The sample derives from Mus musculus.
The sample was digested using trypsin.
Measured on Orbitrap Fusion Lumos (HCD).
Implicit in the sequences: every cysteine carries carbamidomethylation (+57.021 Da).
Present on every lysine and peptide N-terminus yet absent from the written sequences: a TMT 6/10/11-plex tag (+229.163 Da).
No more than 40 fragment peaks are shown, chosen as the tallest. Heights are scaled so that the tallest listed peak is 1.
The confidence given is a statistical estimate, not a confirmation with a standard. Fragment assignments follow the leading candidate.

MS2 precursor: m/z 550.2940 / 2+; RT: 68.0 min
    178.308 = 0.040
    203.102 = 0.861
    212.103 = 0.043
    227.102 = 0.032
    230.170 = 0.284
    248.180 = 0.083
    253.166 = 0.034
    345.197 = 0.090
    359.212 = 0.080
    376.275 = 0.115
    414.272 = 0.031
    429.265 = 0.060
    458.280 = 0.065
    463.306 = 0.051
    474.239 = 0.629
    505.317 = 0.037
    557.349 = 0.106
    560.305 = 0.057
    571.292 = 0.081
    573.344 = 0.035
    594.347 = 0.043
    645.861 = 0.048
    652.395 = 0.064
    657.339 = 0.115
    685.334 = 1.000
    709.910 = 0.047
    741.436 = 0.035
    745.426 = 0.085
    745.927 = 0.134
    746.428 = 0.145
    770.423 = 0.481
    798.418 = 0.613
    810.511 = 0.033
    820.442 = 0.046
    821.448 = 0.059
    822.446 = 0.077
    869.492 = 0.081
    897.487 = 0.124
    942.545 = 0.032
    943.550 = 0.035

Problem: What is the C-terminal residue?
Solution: S (serine).

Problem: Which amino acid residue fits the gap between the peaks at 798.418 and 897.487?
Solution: The two peaks differ by 99.069; this matches valine (V), residue mass 99.068.

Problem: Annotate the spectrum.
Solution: {"y2 +PS": 203.10, "b1 +E": 359.21, "b2 +D": 474.24, "b3 +P": 571.29, "b4 +N": 685.33, "b5 +L": 798.42, "b6 +V": 897.49, "a4": 657.34, "a5": 770.42, "a6": 869.49, "internal PN": 212.10, "tag ion": 230.17}

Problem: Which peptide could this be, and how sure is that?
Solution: EDPNLVPS
Certainty: 0.98

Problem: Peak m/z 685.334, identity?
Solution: At m/z 685.334 the ion is b4, which denotes the first 4 residues (EDPN), charge 1+.

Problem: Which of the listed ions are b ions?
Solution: b1, b2, b3, b4, b5 and b6.

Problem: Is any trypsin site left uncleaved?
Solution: No missed sites.